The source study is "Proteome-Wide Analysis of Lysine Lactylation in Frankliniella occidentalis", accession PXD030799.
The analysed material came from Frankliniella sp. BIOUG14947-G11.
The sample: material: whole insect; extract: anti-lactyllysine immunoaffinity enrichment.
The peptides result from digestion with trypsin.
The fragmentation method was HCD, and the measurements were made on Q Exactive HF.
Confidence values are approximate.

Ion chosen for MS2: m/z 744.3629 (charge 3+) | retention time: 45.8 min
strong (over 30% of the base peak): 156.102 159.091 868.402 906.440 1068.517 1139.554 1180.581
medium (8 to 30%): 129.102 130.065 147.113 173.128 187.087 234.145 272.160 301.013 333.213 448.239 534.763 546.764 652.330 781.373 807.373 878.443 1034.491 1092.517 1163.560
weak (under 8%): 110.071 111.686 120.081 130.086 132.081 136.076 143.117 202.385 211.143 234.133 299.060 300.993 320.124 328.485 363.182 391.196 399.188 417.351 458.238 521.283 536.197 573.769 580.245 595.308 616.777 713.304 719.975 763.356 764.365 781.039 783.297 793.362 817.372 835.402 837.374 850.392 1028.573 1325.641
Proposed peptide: AAIAGHDGNVWAK[Lactyl]SEGFDVSK - fairly confident
Modified residues: lactylation on K13
Theoretical neutral mass: 2230.0655 Da
Intensity explained: 70%
Bonds covered: 13 of 20
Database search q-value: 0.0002
Peak identities: 110.07 imm H; 120.08 imm F; 129.10 y1-H2O; 130.09 y1-NH3; 147.11 y1; 159.09 imm W; 234.15 y2; 272.16 internal AK[Lactyl]; 320.12 internal GFD; 333.21 y3; 448.24 y4; 458.24 internal WAK[Lactyl]; 521.28 b6; 534.76 y9 2+; 546.76 b11 2+; 573.77 b12-NH3 2+; 595.31 y5; 652.33 y6; 763.36 y7-H2O; 781.37 y7; 807.37 b9; 850.39 y8-H2O; 868.40 y8; 878.44 a10; 906.44 b10; 1068.52 y9; 1092.52 b11; 1139.55 y10; 1163.56 b12; 1325.64 y11